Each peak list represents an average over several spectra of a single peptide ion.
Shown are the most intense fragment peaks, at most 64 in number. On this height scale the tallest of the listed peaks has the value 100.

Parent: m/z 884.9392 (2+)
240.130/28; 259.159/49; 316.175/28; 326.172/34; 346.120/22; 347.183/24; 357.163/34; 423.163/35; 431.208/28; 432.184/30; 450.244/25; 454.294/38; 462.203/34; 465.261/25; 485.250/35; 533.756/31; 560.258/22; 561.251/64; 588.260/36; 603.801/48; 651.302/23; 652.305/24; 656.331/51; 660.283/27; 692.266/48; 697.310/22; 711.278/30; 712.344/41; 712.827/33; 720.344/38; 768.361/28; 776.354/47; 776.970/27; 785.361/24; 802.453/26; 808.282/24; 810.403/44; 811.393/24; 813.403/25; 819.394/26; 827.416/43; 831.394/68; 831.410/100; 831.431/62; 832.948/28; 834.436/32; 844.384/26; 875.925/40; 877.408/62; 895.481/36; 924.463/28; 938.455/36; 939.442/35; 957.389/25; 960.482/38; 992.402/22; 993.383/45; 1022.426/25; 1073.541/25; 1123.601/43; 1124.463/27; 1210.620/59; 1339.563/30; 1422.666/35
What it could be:
* DTEITHLQQQIDEAK (prob. 99%)
Modified residues: none | Calculated mass: 1767.8639 Da | Explained intensity: 24% | Order taken from the database: T2-E3, I4-T5, Q10-I11, A14-K15
Fragment assignments: 346.120 b3, 347.183 y3, 462.203 y4, 533.756 b9++, 560.258 b5, 697.310 b6, 768.361 y13-NH3++, 776.354 b13++, 810.403 b7, 811.393 b7 M+1, 813.403 y7-H2O, 827.416 y14++, 831.431 y7, 875.925 precursor-H2O++, 938.455 b8, 1422.666 b12

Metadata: The biological source of the sample is Zea mays. Fragmented using CID.